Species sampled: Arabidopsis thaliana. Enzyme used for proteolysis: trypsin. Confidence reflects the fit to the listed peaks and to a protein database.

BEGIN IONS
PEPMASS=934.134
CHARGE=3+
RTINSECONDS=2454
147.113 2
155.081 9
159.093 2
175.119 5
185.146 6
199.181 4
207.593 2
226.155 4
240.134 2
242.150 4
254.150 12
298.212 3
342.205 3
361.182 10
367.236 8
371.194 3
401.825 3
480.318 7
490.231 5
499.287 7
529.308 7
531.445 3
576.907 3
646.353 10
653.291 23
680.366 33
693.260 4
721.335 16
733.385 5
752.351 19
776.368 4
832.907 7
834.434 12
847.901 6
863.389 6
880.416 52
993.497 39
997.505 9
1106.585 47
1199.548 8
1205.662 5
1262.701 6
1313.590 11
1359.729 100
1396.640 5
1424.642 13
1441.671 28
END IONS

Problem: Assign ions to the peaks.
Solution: 1359.729 y(12), 880.416 y(7), 1106.585 y(9), 993.497 y(8), 680.366 y(12)(2+), 1441.671 b(12), 653.291 y(5), 752.351 y(6), 721.335 b(12)(2+), 1424.642 b(12)-NH3, 254.150 internal PGV, 834.434 b(7), 1313.590 b(11), 361.182 y(3), 646.353 b(5), 155.081 internal PG, 997.505 b(8), 367.236 internal PGVL, 1199.548 b(10), 499.287 b(4), 480.318 internal PGVLI, 847.901 b(15)(2+), 863.389 y(7)-NH3, 490.231 y(4), 733.385 b(6), 175.119 y(1), 1205.662 y(10), 242.150 internal QI, 371.194 internal EQI, 240.134 b(2)-H2O

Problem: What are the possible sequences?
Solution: KEQIFSTYSDNQPGVLIQVYEGER
Certainty: 99%
Competing matches: none found

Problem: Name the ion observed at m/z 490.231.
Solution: The peak at m/z 490.231 is y(4): the last 4 residues (EGER), charge 1+.

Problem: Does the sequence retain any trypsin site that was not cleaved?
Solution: The sequence shows 1: after K1.

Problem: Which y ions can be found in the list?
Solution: y1, y3, y4, y5, y6, y7, y8, y9, y10 and y12.

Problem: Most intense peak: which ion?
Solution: The signal at m/z 1359.729 is annotated y(12): the last 12 residues (PGVLIQVYEGER), charge 1+.